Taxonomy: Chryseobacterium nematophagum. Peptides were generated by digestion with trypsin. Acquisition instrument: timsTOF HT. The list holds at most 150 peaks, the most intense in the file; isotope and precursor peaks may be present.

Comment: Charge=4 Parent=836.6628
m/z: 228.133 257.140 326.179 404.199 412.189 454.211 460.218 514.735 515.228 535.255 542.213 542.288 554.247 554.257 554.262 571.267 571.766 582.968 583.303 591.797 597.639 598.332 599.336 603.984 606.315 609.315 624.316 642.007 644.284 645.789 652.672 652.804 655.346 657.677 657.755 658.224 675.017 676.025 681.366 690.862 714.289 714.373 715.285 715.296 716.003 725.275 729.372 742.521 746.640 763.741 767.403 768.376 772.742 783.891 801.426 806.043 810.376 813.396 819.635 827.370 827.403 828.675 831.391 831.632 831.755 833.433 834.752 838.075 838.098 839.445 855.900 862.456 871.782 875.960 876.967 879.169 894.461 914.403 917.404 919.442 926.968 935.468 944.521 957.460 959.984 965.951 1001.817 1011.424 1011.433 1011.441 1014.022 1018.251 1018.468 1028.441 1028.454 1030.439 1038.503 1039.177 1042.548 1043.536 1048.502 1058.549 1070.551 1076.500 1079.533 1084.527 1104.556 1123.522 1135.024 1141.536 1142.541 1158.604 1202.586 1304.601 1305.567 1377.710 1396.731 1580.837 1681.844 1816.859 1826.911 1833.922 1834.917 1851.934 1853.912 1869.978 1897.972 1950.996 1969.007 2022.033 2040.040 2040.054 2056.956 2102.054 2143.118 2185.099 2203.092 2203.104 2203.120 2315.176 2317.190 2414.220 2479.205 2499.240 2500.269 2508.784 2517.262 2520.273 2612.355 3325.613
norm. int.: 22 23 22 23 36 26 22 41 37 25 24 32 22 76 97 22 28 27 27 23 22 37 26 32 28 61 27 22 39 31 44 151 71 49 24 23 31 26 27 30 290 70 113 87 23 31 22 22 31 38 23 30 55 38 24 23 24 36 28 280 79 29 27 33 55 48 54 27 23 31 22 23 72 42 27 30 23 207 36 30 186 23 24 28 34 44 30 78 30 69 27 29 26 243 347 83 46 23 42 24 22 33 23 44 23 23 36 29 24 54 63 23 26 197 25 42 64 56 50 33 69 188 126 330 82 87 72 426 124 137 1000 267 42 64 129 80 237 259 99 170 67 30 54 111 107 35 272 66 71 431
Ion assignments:
554.257	y4
714.289	y5 +C[Carbamidomethyl]
827.370	y6 +L
914.403	y7 +S
1028.441	y8 +N
514.735	y8^2
1141.536	y9 +L
571.267	y9^2
1304.601	y10 +Y
652.804	y10^2
598.332	b11^2
655.346	b12^2 +N
1396.731	b13 +S
1580.837	b15 +PS
1681.844	b16 +T
935.468	b18^2 +TS
1969.007	b19 +V
2040.040	b20 +A
2203.104	b21 +Y
1158.604	b22^2 +L
2517.262	b24 +NS
1011.424	y8-NH3
1123.522	y9-H2O
644.284	y10-NH3^2
917.404	y16-NH3^2
965.951	y17-NH3^2
1851.934	b18-H2O
926.968	b18-NH3^2
1950.996	b19-H2O
2022.033	b20-H2O
2185.099	b21-H2O
2499.240	b24-H2O
2612.355	b25-H2O
228.133	IN internal
571.766	y9^2 M+1
715.296	y5 M+1
1142.541	y9 M+1
Candidates, best first: {"LTFNGDLAHLINSPSTTSVAYLNSLC[Carbamidomethyl]TDYR": "fairly confident, 90%"}
Intensity explained: 47%
Cleavages seen: 14 of 29
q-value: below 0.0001
Source protein: T9SS C-terminal target domain-containing protein (D1632_11810, A0A3M7L6U2)